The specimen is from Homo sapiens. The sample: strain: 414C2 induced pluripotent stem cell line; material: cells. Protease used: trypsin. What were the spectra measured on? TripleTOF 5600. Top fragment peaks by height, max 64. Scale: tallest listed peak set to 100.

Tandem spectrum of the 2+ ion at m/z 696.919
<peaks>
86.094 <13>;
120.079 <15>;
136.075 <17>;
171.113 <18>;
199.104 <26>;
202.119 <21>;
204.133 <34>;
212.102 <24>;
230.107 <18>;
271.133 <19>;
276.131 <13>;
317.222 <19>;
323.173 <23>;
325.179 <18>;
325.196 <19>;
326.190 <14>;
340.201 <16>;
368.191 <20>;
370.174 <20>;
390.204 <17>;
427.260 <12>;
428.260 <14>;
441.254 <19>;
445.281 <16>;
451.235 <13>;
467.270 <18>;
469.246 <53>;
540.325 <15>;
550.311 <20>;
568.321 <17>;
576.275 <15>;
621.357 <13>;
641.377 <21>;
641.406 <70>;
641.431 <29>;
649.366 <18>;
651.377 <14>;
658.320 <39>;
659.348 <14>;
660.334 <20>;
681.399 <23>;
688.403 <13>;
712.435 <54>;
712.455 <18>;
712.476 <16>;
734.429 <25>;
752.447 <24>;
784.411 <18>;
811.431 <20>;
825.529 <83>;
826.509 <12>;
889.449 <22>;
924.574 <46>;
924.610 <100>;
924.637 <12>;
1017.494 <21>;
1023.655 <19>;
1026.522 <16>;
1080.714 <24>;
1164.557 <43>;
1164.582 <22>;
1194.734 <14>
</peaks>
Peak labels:
y2 204.13
y3 317.22
y4 445.28
y6 641.41
y7 712.44
y8 825.53
y9 924.61
y10 1023.66
y12 1194.73
b4 370.17
b5 469.25
b6 568.32
b7 681.40
b8 752.45
y4-NH3 428.26
b5-H2O 451.24
b6-H2O 550.31
b8-H2O 734.43
a2 171.11
prec-NH3(2+) 688.40
Possible sequences: {"TPNGVVLAPVQLGK": "99%"}
Modified residues: none; Chemical formula: C63H109N17O18; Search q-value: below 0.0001; Taxon: Homo sapiens; Stretches of unproven order: T1-P2, N3-G4, P9-V10, G13-K14